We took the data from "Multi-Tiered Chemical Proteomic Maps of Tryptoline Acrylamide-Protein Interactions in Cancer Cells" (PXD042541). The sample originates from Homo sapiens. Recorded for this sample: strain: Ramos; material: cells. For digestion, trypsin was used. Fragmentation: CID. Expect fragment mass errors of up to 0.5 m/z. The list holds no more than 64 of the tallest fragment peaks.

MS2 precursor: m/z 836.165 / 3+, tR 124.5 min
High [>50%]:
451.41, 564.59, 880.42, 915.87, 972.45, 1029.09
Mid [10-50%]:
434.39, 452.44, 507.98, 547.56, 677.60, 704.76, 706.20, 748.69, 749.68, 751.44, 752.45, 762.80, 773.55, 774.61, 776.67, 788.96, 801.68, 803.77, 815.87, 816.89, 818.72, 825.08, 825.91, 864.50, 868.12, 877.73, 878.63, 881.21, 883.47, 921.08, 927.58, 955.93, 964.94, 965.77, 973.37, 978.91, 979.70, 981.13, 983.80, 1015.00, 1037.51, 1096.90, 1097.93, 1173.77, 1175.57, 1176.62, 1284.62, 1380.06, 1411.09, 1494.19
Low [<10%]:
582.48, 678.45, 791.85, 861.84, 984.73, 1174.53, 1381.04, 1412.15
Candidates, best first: {"[+304.2071]-ELPEPILPADLHEALLK[+304.2071]": 0.99}
PTMs: a TMTpro tag on the N-terminus and a TMTpro tag on K17
Chemical formula: C104[13C]14H194N22[15N]4O32
Calculated mass: 2505.4704 Da
Matched intensity: 63%
Bonds covered: 11 of 16
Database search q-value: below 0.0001
Neutral mass: 2505.473 Da
Order taken from the database: L2-E4, P5-I6, P8-D10
Annotated peaks:
| m/z | ion |
|---|---|
| 434.39 | b1 |
| 451.41 | y1 |
| 452.44 | y1 13C |
| 507.98 | y6++ |
| 547.56 | b2 or y2-NH3 |
| 564.59 | y2 |
| 677.60 | y3 |
| 678.45 | y3 13C |
| 706.20 | y10++ |
| 748.69 | y4 |
| 749.68 | y4 13C |
| 762.80 | y11++ |
| 773.55 | b4 |
| 774.61 | b4 13C |
| 815.87 | b12++ |
| 877.73 | y5 |
| 878.63 | y5 13C |
| 880.42 | b13++ |
| 915.87 | b14++ |
| 972.45 | b15++ |
| 983.80 | b6 |
| 984.73 | b6 13C |
| 1037.51 | y16++ |
| 1096.90 | b7 |
| 1097.93 | b7 13C |
| 1380.06 | b10 |
| 1381.04 | b10 13C |
| 1411.09 | y10 |
| 1412.15 | y10 13C |